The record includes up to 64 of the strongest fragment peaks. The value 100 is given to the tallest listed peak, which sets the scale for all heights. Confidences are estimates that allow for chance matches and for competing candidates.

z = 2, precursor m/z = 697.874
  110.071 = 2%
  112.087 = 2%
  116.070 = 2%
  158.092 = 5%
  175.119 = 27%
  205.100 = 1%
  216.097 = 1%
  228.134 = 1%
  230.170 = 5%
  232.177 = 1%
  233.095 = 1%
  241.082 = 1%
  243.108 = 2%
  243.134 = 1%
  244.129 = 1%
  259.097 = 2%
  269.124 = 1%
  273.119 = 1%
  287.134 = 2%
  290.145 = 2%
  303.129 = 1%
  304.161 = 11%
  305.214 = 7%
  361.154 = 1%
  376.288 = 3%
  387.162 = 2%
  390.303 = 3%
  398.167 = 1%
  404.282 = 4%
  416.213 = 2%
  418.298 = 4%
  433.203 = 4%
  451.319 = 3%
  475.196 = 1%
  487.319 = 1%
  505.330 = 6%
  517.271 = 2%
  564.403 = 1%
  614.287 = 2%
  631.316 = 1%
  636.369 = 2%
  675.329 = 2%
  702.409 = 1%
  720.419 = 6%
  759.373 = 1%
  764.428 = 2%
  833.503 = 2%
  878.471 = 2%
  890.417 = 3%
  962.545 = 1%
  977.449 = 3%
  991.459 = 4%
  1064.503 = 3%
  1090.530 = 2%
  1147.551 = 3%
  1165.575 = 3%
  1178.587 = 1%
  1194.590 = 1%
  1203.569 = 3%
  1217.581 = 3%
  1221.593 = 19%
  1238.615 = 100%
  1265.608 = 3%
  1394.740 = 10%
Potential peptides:
1) [TMTpro]-LSSQLEEER (highly likely)
Calculated monoisotopic mass: 1393.7374 Da | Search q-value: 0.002 | Observed mass: 1393.733 Da | Stretches of unproven order: S3-Q4
Peak assignments:
175.119	y1
304.161	y2
1394.740	prec
305.214	whole tag
720.419	b4
505.330	b2
158.092	y1-NH3
418.298	b1
433.203	y3
890.417	y7
390.303	a1
977.449	y8
675.329	y5
112.087	imm(R-NH3)
416.213	SSQL internal
833.503	b5
287.134	y2-NH3
303.129	SSQ internal
962.545	b6
702.409	b4-H2O
487.319	b2-H2O
Probable second peptide in the scan: [TMTpro]-VTMQNLNDR (2+), giving y2 290.145, y4 517.271, y5 631.316, b3 636.369, y6 759.373, b4 764.428, b5 878.471, y8 991.459

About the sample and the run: The sample material stems from Mus musculus. The digesting enzyme was trypsin. Analysis was carried out on Orbitrap Fusion Lumos.